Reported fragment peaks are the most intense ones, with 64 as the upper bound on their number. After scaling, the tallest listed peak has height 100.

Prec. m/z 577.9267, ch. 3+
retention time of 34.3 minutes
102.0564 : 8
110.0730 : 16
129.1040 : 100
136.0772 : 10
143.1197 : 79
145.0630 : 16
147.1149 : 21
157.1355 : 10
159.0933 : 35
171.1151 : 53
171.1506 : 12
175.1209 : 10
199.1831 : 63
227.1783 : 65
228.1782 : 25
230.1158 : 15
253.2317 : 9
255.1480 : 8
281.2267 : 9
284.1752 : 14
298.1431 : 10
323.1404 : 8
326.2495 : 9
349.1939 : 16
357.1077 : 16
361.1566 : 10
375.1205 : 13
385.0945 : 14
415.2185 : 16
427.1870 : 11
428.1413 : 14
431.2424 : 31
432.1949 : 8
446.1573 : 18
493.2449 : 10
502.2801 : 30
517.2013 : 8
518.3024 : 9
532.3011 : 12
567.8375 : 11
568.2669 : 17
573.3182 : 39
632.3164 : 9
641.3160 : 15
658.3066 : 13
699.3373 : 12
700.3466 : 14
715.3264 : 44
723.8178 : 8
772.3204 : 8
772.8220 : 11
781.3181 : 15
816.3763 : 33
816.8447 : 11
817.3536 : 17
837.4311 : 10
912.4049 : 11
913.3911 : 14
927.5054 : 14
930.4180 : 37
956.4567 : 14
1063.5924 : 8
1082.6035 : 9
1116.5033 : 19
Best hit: VAN(+0.98)GSDAWNTGGADMHK - firm, 98%
Formula: C71H106N22O27S
Calculated monoisotopic mass: 1730.7318 Da
Precursor error: +15.2 ppm
Cleavages seen: 11 of 16
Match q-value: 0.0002
Interpreted peaks: 110.0730 immonium H, 129.1040 y1-H2O, 143.1197 a2, 147.1149 y1, 159.0933 immonium W, 171.1151 b2, 284.1752 y2, 375.1205 int(N(+0.98)GSD), 415.2185 y3, 658.3066 y6, 715.3264 y7, 723.8178 y14^2+, 772.3204 y15-H2O^2+, 772.8220 y15-NH3^2+, 816.3763 y8, 816.8447 y16^2+, 817.3536 y16^2+ M+1, 912.4049 y9-H2O, 913.3911 y9-NH3, 930.4180 y9, 1116.5033 y10

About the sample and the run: Recorded for this sample: material: bacterial cells; medium: meat simulation medium; time: exponential growth phase. Peptides were generated by digestion with trypsin. For these measurements the instrument was Q Exactive HF-X and fragmentation was done by HCD.